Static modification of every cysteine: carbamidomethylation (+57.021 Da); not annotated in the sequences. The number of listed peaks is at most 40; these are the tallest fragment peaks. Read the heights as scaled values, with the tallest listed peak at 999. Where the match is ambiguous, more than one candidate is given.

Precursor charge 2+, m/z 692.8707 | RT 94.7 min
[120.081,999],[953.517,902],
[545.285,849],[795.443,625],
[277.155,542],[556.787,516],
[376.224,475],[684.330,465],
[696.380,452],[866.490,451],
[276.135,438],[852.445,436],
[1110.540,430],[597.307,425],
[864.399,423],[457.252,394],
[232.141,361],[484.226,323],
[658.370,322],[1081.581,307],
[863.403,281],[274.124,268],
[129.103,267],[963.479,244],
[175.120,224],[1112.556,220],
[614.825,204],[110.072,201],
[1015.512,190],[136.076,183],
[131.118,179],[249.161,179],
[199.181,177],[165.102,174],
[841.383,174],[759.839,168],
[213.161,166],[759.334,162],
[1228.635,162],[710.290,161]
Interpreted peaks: 120.081 immonium F, 953.517 y9, 795.443 y7, 696.380 y6, 866.490 y8, 276.135 internal FQ, 597.307 y5, 232.141 y2, 484.226 y4, 1081.581 y10, 129.103 a2, 175.120 y1, 614.825 y11(2+), 110.072 immonium H, 213.161 internal VL, 1228.635 y11
Matches: {"GVFQSAVVLHDGR": "99%"}
Theoretical neutral mass: 1383.7259 Da; Backbone bonds with an ion: 10 of 12; Source protein: Carrier domain-containing protein (LOC420486, A0A8V0XKA1); Residues: 1821-1833; Organism: Gallus gallus

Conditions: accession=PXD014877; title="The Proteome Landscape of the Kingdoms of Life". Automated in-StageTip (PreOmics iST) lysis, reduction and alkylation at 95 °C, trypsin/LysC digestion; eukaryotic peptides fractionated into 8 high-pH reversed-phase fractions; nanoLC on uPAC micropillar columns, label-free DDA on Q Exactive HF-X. Sample details: organism: Gallus gallus; fraction: high-pH fraction 7. The peptides result from digestion with trypsin. Fragment ions were generated by HCD.